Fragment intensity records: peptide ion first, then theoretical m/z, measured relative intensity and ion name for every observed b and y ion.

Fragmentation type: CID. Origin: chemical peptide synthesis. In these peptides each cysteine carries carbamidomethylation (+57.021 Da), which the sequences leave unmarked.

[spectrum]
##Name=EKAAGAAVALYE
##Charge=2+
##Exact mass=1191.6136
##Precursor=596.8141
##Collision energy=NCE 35
MZ & Rel. Int. & Annotation \\
258.145 & 0.030 & b2 \\
300.161 & 0.020 & b7++ \\
311.124 & 1.000 & y2 \\
329.182 & 0.080 & b3 \\
349.695 & 0.020 & b8++ \\
385.214 & 0.030 & b9++ \\
400.219 & 0.060 & b4 \\
424.208 & 0.200 & y3 \\
441.756 & 0.100 & b10++ \\
457.241 & 0.060 & b5 \\
495.245 & 0.600 & y4 \\
523.287 & 0.420 & b11++ \\
528.278 & 0.170 & b6 \\
532.293 & 0.120 & y11++ \\
665.350 & 0.270 & y6 \\
698.383 & 0.370 & b8 \\
736.388 & 0.040 & y7 \\
769.420 & 0.240 & b9 \\
793.409 & 0.130 & y8 \\
864.446 & 0.730 & y9 \\
882.504 & 0.890 & b10 \\
935.483 & 0.070 & y10 \\
1045.568 & 0.290 & b11 \\

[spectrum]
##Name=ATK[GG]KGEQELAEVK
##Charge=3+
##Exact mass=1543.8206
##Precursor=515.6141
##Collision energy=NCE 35
MZ & Rel. Int. & Annotation \\
147.113 & 0.020 & y1 \\
173.092 & 0.060 & b2 \\
246.181 & 0.760 & y2 \\
272.166 & 0.010 & b4++ \\
365.198 & 0.050 & b6++ \\
375.224 & 0.040 & y3 \\
408.727 & 0.040 & y7++ \\
415.230 & 0.070 & b3 \\
429.227 & 0.090 & b7++ \\
446.261 & 0.250 & y4 \\
473.248 & 0.030 & y8++ \\
493.749 & 0.150 & b8++ \\
501.759 & 0.020 & y9++ \\
543.325 & 0.040 & b4 \\
550.291 & 0.160 & b9++ \\
559.345 & 0.290 & y5 \\
565.806 & 0.200 & y10++ \\
585.809 & 0.150 & b10++ \\
600.346 & 0.020 & b5 \\
650.331 & 0.990 & b11++ \\
686.875 & 1.000 & y11++ \\
688.388 & 0.340 & y6 \\
699.865 & 0.120 & b12++ \\
729.389 & 0.100 & b6 \\
737.399 & 0.130 & y12++ \\
816.446 & 0.070 & y7 \\
857.448 & 0.020 & b7 \\
986.490 & 0.020 & b8 \\
1002.510 & 0.020 & y9 \\
1099.574 & 0.020 & b9 \\

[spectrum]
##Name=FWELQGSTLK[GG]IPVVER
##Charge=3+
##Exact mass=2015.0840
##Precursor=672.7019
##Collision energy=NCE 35
MZ & Rel. Int. & Annotation \\
300.179 & 0.100 & y5++ \\
334.155 & 0.110 & b2 \\
356.721 & 0.100 & y6++ \\
403.230 & 0.040 & y3 \\
463.198 & 0.070 & b3 \\
477.790 & 0.080 & y7++ \\
502.298 & 0.070 & y4 \\
534.332 & 0.050 & y8++ \\
576.282 & 0.070 & b4 \\
584.856 & 0.050 & y9++ \\
599.351 & 1.000 & y5 \\
628.372 & 0.080 & y10++ \\
652.835 & 0.200 & b10++ \\
656.883 & 0.100 & y11++ \\
704.340 & 0.080 & b5 \\
709.377 & 0.190 & b11++ \\
712.435 & 0.170 & y6 \\
720.912 & 0.040 & y12++ \\
757.904 & 0.020 & b12++ \\
761.362 & 0.030 & b6 \\
777.454 & 0.130 & y13++ \\
807.438 & 0.030 & b13++ \\
841.975 & 0.420 & y14++ \\
848.394 & 0.040 & b7 \\
856.972 & 0.030 & b14++ \\
935.015 & 0.010 & y15++ \\
949.441 & 0.020 & b8 \\
954.573 & 0.020 & y7 \\
1062.526 & 0.050 & b9 \\
1304.663 & 0.020 & b10 \\
1417.747 & 0.030 & b11 \\

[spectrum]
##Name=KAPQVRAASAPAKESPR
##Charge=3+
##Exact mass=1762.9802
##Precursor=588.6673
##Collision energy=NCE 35
MZ & Rel. Int. & Annotation \\
200.139 & 0.020 & b2 \\
308.674 & 0.010 & y5++ \\
359.204 & 0.060 & y3 \\
392.719 & 0.180 & y7++ \\
411.751 & 0.010 & b8++ \\
428.238 & 0.020 & y8++ \\
455.267 & 0.010 & b9++ \\
488.246 & 0.060 & y4 \\
490.785 & 0.080 & b10++ \\
539.312 & 0.020 & b11++ \\
574.830 & 0.010 & b12++ \\
616.341 & 0.050 & y5 \\
620.841 & 0.020 & y12++ \\
638.878 & 0.020 & b13++ \\
670.376 & 0.030 & y13++ \\
687.378 & 0.040 & y6 \\
703.399 & 0.030 & b14++ \\
734.405 & 0.020 & y14++ \\
782.931 & 1.000 & y15++ \\
818.450 & 0.350 & y16++ \\
855.468 & 0.010 & y8 \\
942.500 & 0.020 & y9 \\
980.564 & 0.050 & b10 \\

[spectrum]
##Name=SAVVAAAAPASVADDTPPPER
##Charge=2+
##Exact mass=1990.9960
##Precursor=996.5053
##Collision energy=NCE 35
MZ & Rel. Int. & Annotation \\
357.213 & 0.020 & b4 \\
401.214 & 0.010 & y3 \\
428.250 & 0.020 & b5 \\
498.267 & 0.030 & y4 \\
499.287 & 0.040 & b6 \\
570.325 & 0.100 & b7 \\
595.320 & 0.270 & y5 \\
641.362 & 0.210 & b8 \\
696.367 & 0.080 & y6 \\
738.414 & 0.030 & b9 \\
782.884 & 0.010 & y16++ \\
809.452 & 0.040 & b10 \\
811.394 & 0.040 & y7 \\
818.402 & 0.030 & y17++ \\
867.936 & 0.040 & y18++ \\
896.484 & 0.050 & b11 \\
917.471 & 0.020 & y19++ \\
926.421 & 0.070 & y8 \\
952.989 & 0.060 & y20++ \\
1066.589 & 0.040 & b13 \\
1096.527 & 0.040 & y10 \\
1183.559 & 0.070 & y11 \\
1254.596 & 0.010 & y12 \\
1296.643 & 0.040 & b15 \\
1351.649 & 1.000 & y13 \\
1397.691 & 0.170 & b16 \\
1422.686 & 0.200 & y14 \\
1493.723 & 0.070 & y15 \\
1494.743 & 0.060 & b17 \\
1564.760 & 0.040 & y16 \\
1635.797 & 0.020 & y17 \\
1817.892 & 0.020 & b20 \\

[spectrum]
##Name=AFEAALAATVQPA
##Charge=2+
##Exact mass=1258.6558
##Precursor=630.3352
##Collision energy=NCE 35
MZ & Rel. Int. & Annotation \\
187.108 & 0.187 & y2 \\
315.166 & 0.110 & y3 \\
348.155 & 0.011 & b3 \\
414.235 & 0.066 & y4 \\
419.193 & 0.033 & b4 \\
490.230 & 0.055 & b5 \\
515.282 & 0.505 & y5 \\
586.320 & 1.000 & y6 \\
603.314 & 0.088 & b6 \\
657.357 & 0.033 & y7 \\
674.351 & 0.615 & b7 \\
745.388 & 0.681 & b8 \\
770.441 & 0.099 & y8 \\
841.478 & 0.077 & y9 \\
846.436 & 0.132 & b9 \\
945.504 & 0.242 & b10 \\
1041.557 & 0.055 & y11 \\
1073.563 & 0.450 & b11 \\

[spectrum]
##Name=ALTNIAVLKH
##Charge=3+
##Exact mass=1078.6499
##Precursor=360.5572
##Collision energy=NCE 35
MZ & Rel. Int. & Annotation \\
156.077 & 0.040 & y1 \\
185.128 & 0.080 & b2 \\
248.666 & 0.010 & y4++ \\
284.172 & 0.010 & y2 \\
397.256 & 0.020 & y3 \\
448.272 & 1.000 & y8++ \\
496.324 & 0.040 & y4 \\
504.814 & 0.050 & y9++ \\

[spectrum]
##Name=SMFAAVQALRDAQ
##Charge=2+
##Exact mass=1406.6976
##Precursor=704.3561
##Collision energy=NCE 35
MZ & Rel. Int. & Annotation \\
218.114 & 0.020 & y2 \\
219.080 & 0.040 & b2 \\
333.140 & 0.110 & y3 \\
366.148 & 0.080 & b3 \\
401.214 & 0.010 & y7++ \\
437.185 & 0.220 & b4 \\
450.749 & 0.020 & y8++ \\
486.267 & 0.020 & y9++ \\
489.242 & 0.790 & y4 \\
508.222 & 0.180 & b5 \\
521.786 & 0.040 & y10++ \\
538.289 & 0.060 & b10++ \\
595.803 & 0.600 & b11++ \\
602.326 & 0.240 & y5 \\
607.291 & 0.440 & b6 \\
631.322 & 0.820 & b12++ \\
660.840 & 0.290 & y12++ \\
673.363 & 1.000 & y6 \\
735.349 & 0.170 & b7 \\
801.421 & 0.450 & y7 \\
806.387 & 0.150 & b8 \\
900.490 & 0.320 & y8 \\
919.471 & 0.570 & b9 \\
971.527 & 0.240 & y9 \\
1042.564 & 0.110 & y10 \\
1075.572 & 0.420 & b10 \\
1189.632 & 0.130 & y11 \\
1190.599 & 0.220 & b11 \\
1261.636 & 0.860 & b12 \\

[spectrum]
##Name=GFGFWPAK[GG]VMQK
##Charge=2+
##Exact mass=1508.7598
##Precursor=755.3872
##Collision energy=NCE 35
MZ & Rel. Int. & Annotation \\
262.119 & 0.030 & b3 \\
406.212 & 0.080 & y3 \\
409.187 & 0.060 & b4 \\
409.731 & 0.010 & y6++ \\
458.258 & 0.040 & y7++ \\
505.280 & 0.070 & y4 \\
551.297 & 0.210 & y8++ \\
552.785 & 0.020 & b9++ \\
595.266 & 0.320 & b5 \\
618.305 & 0.020 & b10++ \\
624.832 & 0.140 & y9++ \\
653.342 & 0.090 & y10++ \\
682.334 & 0.020 & b11++ \\
692.319 & 0.040 & b6 \\
726.876 & 0.050 & y11++ \\
747.418 & 0.080 & y5 \\
818.455 & 0.040 & y6 \\
915.508 & 1.000 & y7 \\
1005.494 & 0.060 & b8 \\
1101.587 & 0.210 & y8 \\
1104.562 & 0.110 & b9 \\
1235.603 & 0.030 & b10 \\
1363.662 & 0.040 & b11 \\